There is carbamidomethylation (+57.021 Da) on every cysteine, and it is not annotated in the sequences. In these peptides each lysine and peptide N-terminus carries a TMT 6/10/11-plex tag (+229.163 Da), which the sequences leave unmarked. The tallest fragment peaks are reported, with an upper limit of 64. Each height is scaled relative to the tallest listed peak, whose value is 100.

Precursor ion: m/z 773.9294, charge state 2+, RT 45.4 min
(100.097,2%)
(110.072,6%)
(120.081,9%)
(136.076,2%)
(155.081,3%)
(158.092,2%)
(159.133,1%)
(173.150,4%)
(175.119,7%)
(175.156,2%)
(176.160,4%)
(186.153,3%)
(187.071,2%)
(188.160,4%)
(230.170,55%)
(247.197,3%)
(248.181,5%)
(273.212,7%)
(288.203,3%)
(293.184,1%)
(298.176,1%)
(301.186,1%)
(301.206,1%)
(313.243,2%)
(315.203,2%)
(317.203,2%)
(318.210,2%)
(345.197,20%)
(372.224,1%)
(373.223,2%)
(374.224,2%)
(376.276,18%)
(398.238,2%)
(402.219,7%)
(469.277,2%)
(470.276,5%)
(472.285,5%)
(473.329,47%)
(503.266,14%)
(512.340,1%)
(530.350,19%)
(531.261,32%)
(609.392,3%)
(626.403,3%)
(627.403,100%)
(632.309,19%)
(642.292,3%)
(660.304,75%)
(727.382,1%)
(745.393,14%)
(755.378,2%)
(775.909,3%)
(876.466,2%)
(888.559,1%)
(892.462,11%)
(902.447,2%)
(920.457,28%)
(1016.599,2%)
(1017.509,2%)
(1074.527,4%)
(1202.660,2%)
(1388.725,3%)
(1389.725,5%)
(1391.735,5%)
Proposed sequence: N[Deamidated]GEEIFPGPK - 0.99
Elemental formula: C65[13C]8H113N13[15N]2O21 | Calculated monoisotopic mass: 1545.8445 Da | Share of listed intensity explained: 80% | Backbone bonds with an ion: 8 of 9 | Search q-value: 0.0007 | Species: Mus musculus | Neutral mass: 1545.844 Da | Order not fixed by the main ion series: I5-F6
Labelled peaks:
(100.097,2%) none
(110.072,6%) none
(120.081,9%) immonium F
(136.076,2%) none
(155.081,3%) internal PG
(158.092,2%) none
(159.133,1%) none
(173.150,4%) none
(175.119,7%) none
(175.156,2%) none
(176.160,4%) none
(186.153,3%) none
(187.071,2%) internal GE
(188.160,4%) none
(230.170,55%) tag ion
(247.197,3%) none
(248.181,5%) none
(273.212,7%) none
(288.203,3%) none
(293.184,1%) none
(298.176,1%) none
(301.186,1%) none
(301.206,1%) none
(313.243,2%) none
(315.203,2%) none
(317.203,2%) a1
(318.210,2%) none
(345.197,20%) b1
(372.224,1%) none
(373.223,2%) none
(374.224,2%) a2
(376.276,18%) y1
(398.238,2%) none
(402.219,7%) b2
(469.277,2%) none
(470.276,5%) none
(472.285,5%) none
(473.329,47%) y2
(503.266,14%) a3
(512.340,1%) y3-H2O
(530.350,19%) y3
(531.261,32%) b3
(609.392,3%) y4-H2O
(626.403,3%) none
(627.403,100%) y4
(632.309,19%) a4
(642.292,3%) b4-H2O
(660.304,75%) b4
(727.382,1%) none
(745.393,14%) none
(755.378,2%) b5-H2O
(775.909,3%) none
(876.466,2%) none
(888.559,1%) none
(892.462,11%) a6
(902.447,2%) b6-H2O
(920.457,28%) b6
(1016.599,2%) y7
(1017.509,2%) b7
(1074.527,4%) b8
(1202.660,2%) y9
(1388.725,3%) none
(1389.725,5%) none
(1391.735,5%) none

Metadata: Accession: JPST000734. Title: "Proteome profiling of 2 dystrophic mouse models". The sample is from Mus musculus. Sample conditions: strain: C57BL/6 background; material: tibialis anterior muscle; health: mixed: healthy and Duchenne muscular dystrophy models; time: 16 weeks of age; multiplexed genotypes: wild type, mdx, mdx52 (3 mice each); fraction: IEF fraction 20. Peptides were produced with trypsin as the protease. Data were collected with HCD fragmentation on Q Exactive.